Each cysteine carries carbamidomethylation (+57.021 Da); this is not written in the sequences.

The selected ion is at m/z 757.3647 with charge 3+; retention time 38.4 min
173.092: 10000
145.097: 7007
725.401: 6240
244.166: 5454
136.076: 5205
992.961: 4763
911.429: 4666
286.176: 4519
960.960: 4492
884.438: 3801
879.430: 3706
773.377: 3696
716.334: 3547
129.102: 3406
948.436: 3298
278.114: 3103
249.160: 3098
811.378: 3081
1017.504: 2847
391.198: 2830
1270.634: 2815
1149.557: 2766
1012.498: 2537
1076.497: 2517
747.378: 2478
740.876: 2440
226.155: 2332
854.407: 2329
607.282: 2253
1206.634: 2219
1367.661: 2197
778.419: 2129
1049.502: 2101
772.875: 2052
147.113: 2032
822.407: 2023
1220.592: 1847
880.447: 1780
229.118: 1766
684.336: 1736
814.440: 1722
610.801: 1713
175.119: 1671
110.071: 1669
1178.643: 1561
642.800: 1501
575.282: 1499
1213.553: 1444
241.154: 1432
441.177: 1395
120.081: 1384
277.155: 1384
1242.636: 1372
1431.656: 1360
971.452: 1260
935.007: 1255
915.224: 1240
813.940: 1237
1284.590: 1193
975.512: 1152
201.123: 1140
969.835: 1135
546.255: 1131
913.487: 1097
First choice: TALYNYLFAHQHGGEM(+15.99)VFR (secure, 99%)
Modifications: oxidation on M16
Precursor error: -0.7 ppm
Share of listed intensity explained: 72%
Backbone bonds with an ion: 12 of 18
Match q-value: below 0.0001
Organism: Prevotella intermedia
Neutral mass: 2269.072 Da
Order not fixed by the main ion series: T1-A2, G13-F18
Fragment assignments: 173.092 (b2); 145.097 (a2); 136.076 (Y immonium); 992.961 (y16^2); 911.429 (y15^2); 286.176 (b3); 960.960 (y16-CH4SO^2); 884.438 (y8-CH4SO); 879.430 (y15-CH4SO^2); 773.377 (y13^2 isotope); 716.334 (y12^2); 948.436 (y8); 278.114 (internal YN); 249.160 (internal LY-CO); 811.378 (y7); 1017.504 (y17-CH4SO^2); 391.198 (internal LYN); 1149.557 (y10-CH4SO); 1012.498 (y9-CH4SO); 1076.497 (y9); 747.378 (y7-CH4SO); 740.876 (y13-CH4SO^2); 854.407 (y14^2); 607.282 (y10^2); 1367.661 (y12-CH4SO); 1049.502 (y17^2); 772.875 (y13^2); 822.407 (b7-NH3); 1220.592 (y11-CH4SO); 684.336 (y12-CH4SO^2); 610.801 (y11-CH4SO^2); 175.119 (y1); 110.071 (H immonium); 642.800 (y11^2); 575.282 (y10-CH4SO^2); 1213.553 (y10); 441.177 (internal YNY); 120.081 (F immonium); 277.155 (internal LY); 1431.656 (y12); 1284.590 (y11); 546.255 (b5-NH3)

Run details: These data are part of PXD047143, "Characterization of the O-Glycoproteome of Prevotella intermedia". Sample species: Prevotella intermedia ATCC 25611 = DSM 20706. The sample: strain: ATCC 25611. Proteolysis was carried out with trypsin. Recorded on Orbitrap Fusion Lumos.